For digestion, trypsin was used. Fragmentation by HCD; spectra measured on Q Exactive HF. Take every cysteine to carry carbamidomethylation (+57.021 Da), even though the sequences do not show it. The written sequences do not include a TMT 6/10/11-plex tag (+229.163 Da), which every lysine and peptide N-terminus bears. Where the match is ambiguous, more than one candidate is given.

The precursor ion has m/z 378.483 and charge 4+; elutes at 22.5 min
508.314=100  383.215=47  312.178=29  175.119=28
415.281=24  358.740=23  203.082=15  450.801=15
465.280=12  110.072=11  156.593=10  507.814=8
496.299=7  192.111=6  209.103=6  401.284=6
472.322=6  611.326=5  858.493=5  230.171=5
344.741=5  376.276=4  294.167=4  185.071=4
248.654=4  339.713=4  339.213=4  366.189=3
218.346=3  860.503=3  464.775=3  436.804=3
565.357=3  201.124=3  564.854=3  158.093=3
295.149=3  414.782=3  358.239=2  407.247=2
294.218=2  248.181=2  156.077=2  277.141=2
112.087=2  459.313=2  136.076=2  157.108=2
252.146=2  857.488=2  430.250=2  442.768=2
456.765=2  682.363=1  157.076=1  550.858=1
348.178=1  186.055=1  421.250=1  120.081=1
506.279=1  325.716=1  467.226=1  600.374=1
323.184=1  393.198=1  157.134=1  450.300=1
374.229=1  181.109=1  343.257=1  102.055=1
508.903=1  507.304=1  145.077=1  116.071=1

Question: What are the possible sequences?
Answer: KELADIAHR [near certain]

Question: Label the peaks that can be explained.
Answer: 175.119 y(1); 312.178 y(2); 156.593 y(2)++; 383.215 y(3); 192.111 y(3)++; 496.299 y(4); 248.654 y(4)++; 611.326 y(5); 682.363 y(6); 294.218 b(1)++; 358.740 b(2)++; 415.281 b(3)++; 450.801 b(4)++; 508.314 b(5)++; 564.854 b(6)++; 600.374 b(7)++; 157.108 y(1)-H2O; 158.093 y(1)-NH3; 294.167 y(2)-H2O; 295.149 y(2)-NH3; 366.189 y(3)-NH3; 374.229 precursor-NH3++++; 181.109 internal AH-CO; 209.103 internal AH; 102.055 Imm-E; 110.072 Imm-H; 112.087 Imm-R-NH3; 230.171 tag ion; 565.357 b(6)++ isotope

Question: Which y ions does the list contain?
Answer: y1, y2, y3, y4, y5 and y6.

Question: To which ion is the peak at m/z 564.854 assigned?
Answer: m/z 564.854 represents b(6)++, namely the first 6 residues (KELADI), charge 2+.

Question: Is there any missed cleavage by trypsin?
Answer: missed=1; after K1.